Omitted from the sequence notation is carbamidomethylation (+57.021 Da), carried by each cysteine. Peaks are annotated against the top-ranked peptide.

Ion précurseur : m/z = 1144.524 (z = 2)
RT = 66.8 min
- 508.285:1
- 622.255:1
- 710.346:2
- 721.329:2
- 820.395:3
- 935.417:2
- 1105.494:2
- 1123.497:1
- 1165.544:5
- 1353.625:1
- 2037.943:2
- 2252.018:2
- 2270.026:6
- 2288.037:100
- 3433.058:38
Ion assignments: precursor 2288.037, y10 1165.544, b7 820.395, b6 721.329, b10-H2O 1105.494, y18 2037.943, b8 935.417, y6 710.346, b10 1123.497, y12 1353.625, b5 622.255, y4 508.285
What it could be:
* YSGWQVVDSTPQETSDGLYR (prob. 90%)
Monoisotopic mass: 2287.0393 Da; Backbone bonds with an ion: 8 of 19; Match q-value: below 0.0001; Stretches of unproven order: Y1-S2, G3-Q5, S9-T10, P11-T14, S15-D16, G17-R20

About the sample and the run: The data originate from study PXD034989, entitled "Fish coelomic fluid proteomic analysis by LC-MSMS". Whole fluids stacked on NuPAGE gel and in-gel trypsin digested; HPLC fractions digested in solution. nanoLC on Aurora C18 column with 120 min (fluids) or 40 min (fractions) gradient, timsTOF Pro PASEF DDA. Protease: trypsin. MS/MS acquired on timsTOF Pro.